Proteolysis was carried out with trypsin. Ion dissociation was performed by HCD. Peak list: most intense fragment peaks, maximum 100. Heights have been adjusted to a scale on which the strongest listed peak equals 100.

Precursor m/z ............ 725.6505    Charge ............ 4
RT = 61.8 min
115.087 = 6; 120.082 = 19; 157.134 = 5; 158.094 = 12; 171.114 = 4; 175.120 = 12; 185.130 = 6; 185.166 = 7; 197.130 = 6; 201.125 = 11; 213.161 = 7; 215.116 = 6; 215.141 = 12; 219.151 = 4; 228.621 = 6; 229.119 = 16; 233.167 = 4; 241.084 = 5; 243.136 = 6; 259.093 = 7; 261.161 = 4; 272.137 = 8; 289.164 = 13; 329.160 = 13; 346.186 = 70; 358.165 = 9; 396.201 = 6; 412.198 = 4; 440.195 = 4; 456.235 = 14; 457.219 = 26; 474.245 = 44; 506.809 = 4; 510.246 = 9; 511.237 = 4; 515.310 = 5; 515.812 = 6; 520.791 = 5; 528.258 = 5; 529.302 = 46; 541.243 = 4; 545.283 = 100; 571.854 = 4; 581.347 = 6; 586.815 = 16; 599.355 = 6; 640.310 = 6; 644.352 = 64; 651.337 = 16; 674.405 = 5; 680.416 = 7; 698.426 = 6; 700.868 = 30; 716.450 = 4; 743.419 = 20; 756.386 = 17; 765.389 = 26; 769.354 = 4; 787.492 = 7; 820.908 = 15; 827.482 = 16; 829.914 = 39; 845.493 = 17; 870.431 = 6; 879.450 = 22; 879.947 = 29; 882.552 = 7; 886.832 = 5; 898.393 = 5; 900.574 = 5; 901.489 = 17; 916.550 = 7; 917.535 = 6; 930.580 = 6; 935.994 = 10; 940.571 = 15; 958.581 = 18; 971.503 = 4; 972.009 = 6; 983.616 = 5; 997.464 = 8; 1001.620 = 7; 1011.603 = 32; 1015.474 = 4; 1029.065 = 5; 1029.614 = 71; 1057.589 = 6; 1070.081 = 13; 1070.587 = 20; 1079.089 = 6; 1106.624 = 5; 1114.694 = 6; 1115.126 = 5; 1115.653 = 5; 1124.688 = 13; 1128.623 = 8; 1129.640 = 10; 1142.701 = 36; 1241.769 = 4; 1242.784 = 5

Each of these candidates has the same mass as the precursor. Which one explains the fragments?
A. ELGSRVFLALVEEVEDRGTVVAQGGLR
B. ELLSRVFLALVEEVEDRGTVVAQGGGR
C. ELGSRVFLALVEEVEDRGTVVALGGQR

Select B (ELLSRVFLALVEEVEDRGTVVAQGGGR).

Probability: 99%
Fragment ions: 175.120 [y1 +R] | 289.164 [y3 +GG] | 346.186 [y4 +G] | 474.245 [y5 +Q] | 545.283 [y6 +A] | 644.352 [y7 +V] | 743.419 [y8 +V] | 901.489 [y10 +GT] | 1057.589 [y11 +R] | 529.302 [y11++] | 586.815 [y12++ +D] | 651.337 [y13++ +E] | 700.868 [y14++ +V] | 765.389 [y15++ +E] | 829.914 [y16++ +E] | 879.450 [y17++ +V] | 935.994 [y18++ +L] | 971.503 [y19++ +A] | 243.136 [b2 +EL] | 599.355 [b5 +LSR] | 698.426 [b6 +V] | 845.493 [b7 +F] | 958.581 [b8 +L] | 1029.614 [b9 +A] | 515.310 [b9++] | 1142.701 [b10 +L] | 571.854 [b10++] | 1241.769 [b11 +V] | 1079.089 [b19++] | 1128.623 [b20++ +V] | 158.094 [y1-NH3] | 215.116 [y2-NH3] | 272.137 [y3-NH3] | 329.160 [y4-NH3] | 457.219 [y5-NH3] | 528.258 [y6-NH3] | 520.791 [y11-NH3++] | 756.386 [y15-H2O++] | 820.908 [y16-H2O++] | 581.347 [b5-H2O] | 680.416 [b6-H2O] | 827.482 [b7-H2O] | 940.571 [b8-H2O] | 1011.603 [b9-H2O] | 1124.688 [b10-H2O] | 1070.081 [b19-H2O++] | 215.141 [a2] | 930.580 [a8] | 1001.620 [a9] | 157.134 [int LA-CO] | 171.114 [int VA] | 185.130 [int LA] | 185.166 [int LV-CO] | 201.125 [int LS] | 213.161 [int LV] | 229.119 [int VE] | 233.167 [int FL-CO] | 241.084 [int EE-H2O] | 259.093 [int EE] | 261.161 [int FL] | 358.165 [int VEE] | 120.082 [imm(F)] | 515.812 [b9++ iso1] | 879.947 [y17++ iso1] | 972.009 [y19++ iso1] | 1070.587 [b19-H2O++ iso1]